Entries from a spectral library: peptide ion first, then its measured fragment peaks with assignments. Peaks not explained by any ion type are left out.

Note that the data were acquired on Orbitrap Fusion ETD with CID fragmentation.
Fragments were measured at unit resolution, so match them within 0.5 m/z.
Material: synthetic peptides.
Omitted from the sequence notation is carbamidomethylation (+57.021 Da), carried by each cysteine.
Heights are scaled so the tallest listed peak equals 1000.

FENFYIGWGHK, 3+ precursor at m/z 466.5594
249.02,"336" a2
277.02,"210" b2
292.65,"148" y5²⁺
504.40,"116" y8²⁺
527.17,"69" y4
538.11,"81" b4
561.18,"1000" y9²⁺
584.21,"395" y5
585.19,"101" y5+i
625.92,"515" y10²⁺
697.25,"122" y6
698.19,"46" y6+i
701.17,"184" b5
702.33,"66" b5+i
Match confidence: almost certain, 99%